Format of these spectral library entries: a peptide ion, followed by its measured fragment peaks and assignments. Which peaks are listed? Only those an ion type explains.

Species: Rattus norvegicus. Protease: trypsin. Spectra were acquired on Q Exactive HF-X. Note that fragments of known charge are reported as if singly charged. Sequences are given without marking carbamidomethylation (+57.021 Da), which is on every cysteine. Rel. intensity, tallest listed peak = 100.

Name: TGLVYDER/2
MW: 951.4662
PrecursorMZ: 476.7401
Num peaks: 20
102.056 3 Imm-E
112.087 4 Imm-R-17
131.082 9 a2
136.076 100 Imm-Y
141.065 4 b2-18
143.117 4 GL-28 internal
158.093 8 y1-17
159.077 17 b2
171.113 3 GL internal
175.119 38 y1
185.164 9 LV-28 internal
213.159 3 LV internal
272.163 15 b3
287.137 3 y2-17
304.162 61 y2
419.192 8 y3
582.254 25 y4
681.321 30 y5
794.403 7 y6
851.432 9 y7
Reliability: 99%

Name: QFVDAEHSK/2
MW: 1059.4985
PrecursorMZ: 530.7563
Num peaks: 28
101.072 17 a1
110.072 100 Imm-H
120.081 49 Imm-F
129.102 74 y1-18
130.086 18 y1-17
147.113 42 y1
215.102 14 VD internal
216.135 11 y2-18
225.099 18 HS internal
234.146 45 y2
248.139 37 a2
258.123 36 b2-18
259.108 14 b2-17
353.194 19 y3-18
357.191 11 b3-18
358.181 13 b3-17
371.202 49 y3
425.176 10 AEHS internal
472.224 20 b4-18
500.254 16 y4
521.747 24 prec-18^2
553.279 10 y5-18
571.283 51 y5
668.309 16 y6-18
672.296 28 b6-18
686.311 93 y6
767.373 10 y7-18
785.374 40 y7
Reliability: 99%